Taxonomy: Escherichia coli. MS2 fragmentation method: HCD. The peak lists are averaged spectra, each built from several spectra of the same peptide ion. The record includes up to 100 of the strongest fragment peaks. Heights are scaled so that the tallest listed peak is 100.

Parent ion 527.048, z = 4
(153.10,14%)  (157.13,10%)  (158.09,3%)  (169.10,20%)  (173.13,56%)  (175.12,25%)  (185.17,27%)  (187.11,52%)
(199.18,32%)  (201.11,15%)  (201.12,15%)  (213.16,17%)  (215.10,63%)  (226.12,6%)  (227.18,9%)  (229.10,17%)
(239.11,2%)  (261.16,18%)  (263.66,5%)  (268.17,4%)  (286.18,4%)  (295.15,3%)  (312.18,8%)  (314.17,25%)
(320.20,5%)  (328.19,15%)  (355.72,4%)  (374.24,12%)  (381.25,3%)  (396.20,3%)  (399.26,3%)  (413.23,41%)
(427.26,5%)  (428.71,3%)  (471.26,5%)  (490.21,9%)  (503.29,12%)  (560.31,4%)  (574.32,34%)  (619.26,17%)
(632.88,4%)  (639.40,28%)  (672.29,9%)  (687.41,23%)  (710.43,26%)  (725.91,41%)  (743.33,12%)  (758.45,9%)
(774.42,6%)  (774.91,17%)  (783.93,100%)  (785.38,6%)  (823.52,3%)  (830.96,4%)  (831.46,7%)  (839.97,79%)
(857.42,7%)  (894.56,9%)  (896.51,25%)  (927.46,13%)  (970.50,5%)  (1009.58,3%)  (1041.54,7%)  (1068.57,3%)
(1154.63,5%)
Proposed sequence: VDVLIN[Deamidated]GERVDALALITHR
Est. probability: 99%
Competing matches: none close
Mods: deamidation on N6
Formula: C92H157N27O29
Share of listed intensity explained: 56%
Bond coverage: 14 of 18
From protein: Elongation factor 4 (lepA, P60785)
Residues: 483-501
Order not fixed by the main ion series: V1-D2, I5-N6, G7-E8, R9-V10
Peak labels:
158.09,y1-NH3
175.12,y1
185.17,internal VL-CO
187.11,a2
199.18,internal LI-CO
213.16,internal VL
215.10,b2
227.18,internal LI
239.11,internal TH
263.66,y4++
286.18,a3
295.15,y2-NH3
312.18,y2
314.17,b3
320.20,y5++
328.19,internal DVL
355.72,y6++
396.20,y3-NH3
399.26,a4
413.23,y3
427.26,b4
560.31,y15+++
632.88,y11++
639.40,y5
710.43,y6
725.91,y13++
774.42,y14-H2O++
774.91,y14-NH3++
823.52,y7
830.96,y15-H2O++
831.46,y15-NH3++
839.97,y15++
894.56,y8
896.51,y16++
1009.58,y9